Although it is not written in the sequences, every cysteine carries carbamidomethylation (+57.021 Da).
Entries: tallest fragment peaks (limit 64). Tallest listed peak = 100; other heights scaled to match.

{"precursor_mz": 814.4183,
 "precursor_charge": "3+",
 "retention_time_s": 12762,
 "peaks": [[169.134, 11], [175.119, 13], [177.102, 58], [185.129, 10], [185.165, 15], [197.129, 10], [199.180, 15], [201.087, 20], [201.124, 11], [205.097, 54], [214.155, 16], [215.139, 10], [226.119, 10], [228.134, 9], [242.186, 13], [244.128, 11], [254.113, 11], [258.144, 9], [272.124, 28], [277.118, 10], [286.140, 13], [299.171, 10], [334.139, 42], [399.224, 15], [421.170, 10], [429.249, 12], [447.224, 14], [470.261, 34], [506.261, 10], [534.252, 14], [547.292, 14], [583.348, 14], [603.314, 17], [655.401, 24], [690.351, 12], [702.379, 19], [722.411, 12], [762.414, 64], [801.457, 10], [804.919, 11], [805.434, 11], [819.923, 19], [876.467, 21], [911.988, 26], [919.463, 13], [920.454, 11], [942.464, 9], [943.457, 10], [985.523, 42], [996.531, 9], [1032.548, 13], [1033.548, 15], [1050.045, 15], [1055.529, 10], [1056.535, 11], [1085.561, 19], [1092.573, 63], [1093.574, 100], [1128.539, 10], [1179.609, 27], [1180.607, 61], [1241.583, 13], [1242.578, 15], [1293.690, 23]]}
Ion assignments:
y1 +R: 175.119
y5: 655.401
y9: 1085.561
y13^2: 762.414
y14^2 +D: 819.923
y15^2 +L: 876.467
y16^2 +A: 911.988
y17^2 +F: 985.523
y18^2 +E: 1050.045
b2 +EA: 201.087
b3 +A: 272.124
b3-H2O: 254.113
a3: 244.128
int(FALD): 447.224
Putative IDs:
1. EAAAEFALDPLLDDLSN(+0.98)NRPLR | 75%
2. EAAAEFALDPLLDDLSNN(+0.98)RPLR | 5%
Positional isomers that this scan does not fully resolve.

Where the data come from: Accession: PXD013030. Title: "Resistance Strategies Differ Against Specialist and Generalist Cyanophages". Recorded for this sample: organism: Synechococcus; treatment: cyanophage infection. Peptides were generated by digestion with trypsin. Instrument and fragmentation method: Q Exactive, HCD.